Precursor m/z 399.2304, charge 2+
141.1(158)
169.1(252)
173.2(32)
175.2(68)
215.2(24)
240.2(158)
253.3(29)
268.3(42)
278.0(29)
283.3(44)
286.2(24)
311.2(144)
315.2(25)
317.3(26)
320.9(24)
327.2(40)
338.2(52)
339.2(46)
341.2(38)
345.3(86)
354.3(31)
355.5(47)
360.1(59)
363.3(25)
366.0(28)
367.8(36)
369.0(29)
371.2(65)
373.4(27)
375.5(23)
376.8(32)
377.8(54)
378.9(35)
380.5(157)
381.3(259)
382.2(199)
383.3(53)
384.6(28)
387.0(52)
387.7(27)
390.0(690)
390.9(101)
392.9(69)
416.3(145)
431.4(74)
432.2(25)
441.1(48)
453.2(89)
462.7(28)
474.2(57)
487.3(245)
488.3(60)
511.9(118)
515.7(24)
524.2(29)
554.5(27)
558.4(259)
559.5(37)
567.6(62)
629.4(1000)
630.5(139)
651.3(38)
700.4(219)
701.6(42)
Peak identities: 141.1 is a2 | 169.1 is b2 | 240.2 is b3 | 311.2 is b4 | 327.2 is y3-18 | 345.3 is y3 | 390.0 is p-18^2 | 416.3 is y4 | 453.2 is b6 | 487.3 is y5 | 488.3 is y5 iso1 | 558.4 is y6 | 559.5 is y6 iso1 | 629.4 is y7 | 630.5 is y7 iso1 | 651.3 is b8 | 700.4 is y8 | 701.6 is y8 iso1
Putative peptide: PAAAAAPTK, 99%
Molecular formula: C35H60N10O11
Calculated monoisotopic mass: 796.4443 Da
Precursor error: +2.4 ppm
Cleavages seen: 7 of 8
Taxon: Magallana gigas
Neutral mass: 796.446 Da
Stretches of unproven order: P7-T8

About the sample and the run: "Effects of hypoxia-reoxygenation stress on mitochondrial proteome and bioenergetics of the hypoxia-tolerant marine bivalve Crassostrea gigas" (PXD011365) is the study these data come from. Sample origin: Magallana gigas. Recorded for this sample: material: gill mitochondria. Digestion of the proteins employed trypsin. The spectra were recorded with CID fragmentation. Expect fragment mass errors of up to 0.5 m/z.